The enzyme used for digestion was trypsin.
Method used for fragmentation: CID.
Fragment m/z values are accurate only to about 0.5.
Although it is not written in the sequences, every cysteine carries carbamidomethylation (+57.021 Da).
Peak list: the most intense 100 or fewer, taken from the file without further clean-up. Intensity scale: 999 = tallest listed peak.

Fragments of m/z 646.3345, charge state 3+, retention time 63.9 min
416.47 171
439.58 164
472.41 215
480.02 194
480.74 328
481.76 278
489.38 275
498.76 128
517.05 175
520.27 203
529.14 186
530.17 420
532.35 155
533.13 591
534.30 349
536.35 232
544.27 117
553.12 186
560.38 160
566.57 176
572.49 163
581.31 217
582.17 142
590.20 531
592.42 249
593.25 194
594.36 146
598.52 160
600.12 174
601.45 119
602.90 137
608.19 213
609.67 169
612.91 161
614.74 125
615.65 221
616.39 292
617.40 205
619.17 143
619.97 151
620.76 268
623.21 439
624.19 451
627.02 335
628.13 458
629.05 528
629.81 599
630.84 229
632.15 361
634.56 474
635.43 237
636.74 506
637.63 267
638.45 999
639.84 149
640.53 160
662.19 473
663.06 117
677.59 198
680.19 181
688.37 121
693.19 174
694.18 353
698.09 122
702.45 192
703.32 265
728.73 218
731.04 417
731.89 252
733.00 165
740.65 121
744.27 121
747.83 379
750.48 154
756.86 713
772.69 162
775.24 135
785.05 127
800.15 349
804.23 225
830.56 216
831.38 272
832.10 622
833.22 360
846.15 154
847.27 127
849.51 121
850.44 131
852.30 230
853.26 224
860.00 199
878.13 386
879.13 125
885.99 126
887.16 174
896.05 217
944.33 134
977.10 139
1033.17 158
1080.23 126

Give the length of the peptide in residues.
It has 18 residues.

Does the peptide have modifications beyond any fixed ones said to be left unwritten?
No, there is none to report.

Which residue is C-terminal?
K = lysine.

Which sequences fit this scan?
LYSITDGQVQGLEGELSK
Est. probability: 0.99

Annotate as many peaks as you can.
b12 2+ (638.45), y8 (832.10), y5 (533.13), y6 (662.19), y12 2+ (623.21), y10 2+ (530.17), y14 2+ or b14 2+ (731.04), b8 (878.13), y8 iso1 (833.22), y9 2+ (480.74), b16 2+ (852.30), b17 2+ (896.05), b10 2+ (553.12), y13 2+ (680.19), b6 (693.19), y7 (775.24), b8 iso1 (879.13), y6 iso1 (663.06)

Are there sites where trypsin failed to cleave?
Missed sites: 0.

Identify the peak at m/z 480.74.
At m/z 480.74: y9 2+, corresponding to the last 9 residues (QGLEGELSK), charge 2+.

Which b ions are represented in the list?
b6, b8, b10, b12, b16 and b17.